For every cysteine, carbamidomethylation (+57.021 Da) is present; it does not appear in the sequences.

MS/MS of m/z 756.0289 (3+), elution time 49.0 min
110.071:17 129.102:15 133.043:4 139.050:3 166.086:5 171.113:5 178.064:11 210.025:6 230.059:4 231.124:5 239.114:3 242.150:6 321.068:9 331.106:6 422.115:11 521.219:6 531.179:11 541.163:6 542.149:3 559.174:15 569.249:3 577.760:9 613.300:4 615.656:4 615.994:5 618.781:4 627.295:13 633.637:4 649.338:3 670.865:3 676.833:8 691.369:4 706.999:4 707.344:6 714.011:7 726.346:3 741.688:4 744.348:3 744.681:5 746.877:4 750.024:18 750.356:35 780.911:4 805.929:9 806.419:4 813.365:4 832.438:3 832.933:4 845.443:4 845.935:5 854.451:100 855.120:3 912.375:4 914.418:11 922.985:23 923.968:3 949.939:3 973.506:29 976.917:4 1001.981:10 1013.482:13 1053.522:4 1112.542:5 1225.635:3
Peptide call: CCTHPTQRLVVTSSRDTTF
Chance of being right: 99%
Modifications: only the fixed ones
Cleavages seen: 14 of 18
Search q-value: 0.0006
Specificity: one end was not made by the enzyme
Stretches of unproven order: T6-Q7, S14-D16
Explained peaks:
| m/z | ion |
|---|---|
| 110.071 | immonium H |
| 133.043 | a1 |
| 166.086 | y1 |
| 239.114 | int TH |
| 321.068 | b2 |
| 422.115 | b3 |
| 521.219 | b8²⁺ |
| 531.179 | a4 |
| 541.163 | b4-H2O |
| 559.174 | b4 |
| 569.249 | b9-NH3²⁺ |
| 577.760 | b9²⁺ |
| 615.656 | y16³⁺ |
| 615.994 | y16³⁺ isotope |
| 618.781 | b10-NH3²⁺ |
| 627.295 | b10²⁺ |
| 649.338 | y17³⁺ |
| 676.833 | b11²⁺ |
| 691.369 | y12²⁺ |
| 726.346 | y6 |
| 746.877 | y13-NH3²⁺ |
| 750.024 | prec-H2O³⁺ |
| 750.356 | prec-NH3³⁺ |
| 805.929 | y14²⁺ |
| 813.365 | y7 |
| 845.443 | y15-H2O²⁺ |
| 845.935 | y15-NH3²⁺ |
| 854.451 | y15²⁺ |
| 914.418 | y8 |
| 922.985 | y16²⁺ |
| 949.939 | b16²⁺ |
| 973.506 | y17²⁺ |
| 1013.482 | y9 |
| 1053.522 | y18²⁺ |
| 1112.542 | y10 |
| 1225.635 | y11 |

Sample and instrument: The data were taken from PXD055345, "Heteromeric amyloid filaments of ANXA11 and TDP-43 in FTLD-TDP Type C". The sample was taken from Homo sapiens. Digestion of the proteins employed chymotrypsin. MS/MS on Q Exactive Plus, fragmentation by HCD.